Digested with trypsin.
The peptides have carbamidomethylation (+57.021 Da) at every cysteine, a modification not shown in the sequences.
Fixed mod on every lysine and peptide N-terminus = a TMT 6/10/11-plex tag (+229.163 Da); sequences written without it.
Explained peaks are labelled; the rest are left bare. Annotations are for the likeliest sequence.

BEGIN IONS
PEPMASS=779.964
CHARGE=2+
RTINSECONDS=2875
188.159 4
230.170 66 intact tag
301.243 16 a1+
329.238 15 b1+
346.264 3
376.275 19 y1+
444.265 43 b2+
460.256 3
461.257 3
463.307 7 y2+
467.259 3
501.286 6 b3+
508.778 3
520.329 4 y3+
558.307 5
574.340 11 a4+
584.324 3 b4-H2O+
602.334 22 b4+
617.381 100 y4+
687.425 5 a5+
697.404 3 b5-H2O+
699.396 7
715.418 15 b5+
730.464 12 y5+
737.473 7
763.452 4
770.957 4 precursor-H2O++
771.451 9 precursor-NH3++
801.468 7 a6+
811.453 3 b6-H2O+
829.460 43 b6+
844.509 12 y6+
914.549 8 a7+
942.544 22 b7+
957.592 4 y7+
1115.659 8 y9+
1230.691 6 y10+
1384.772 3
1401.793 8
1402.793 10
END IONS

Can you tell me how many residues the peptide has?
It has 11 residues.

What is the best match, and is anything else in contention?
1. VDGTINLPGSK: near certain, 99%

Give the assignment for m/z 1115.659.
The ion at m/z 1115.659 is y9+, corresponding to the last 9 residues (GTINLPGSK), charge 1+.

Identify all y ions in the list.
y1, y2, y3, y4, y5, y6, y7, y9 and y10.

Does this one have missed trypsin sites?
No, none.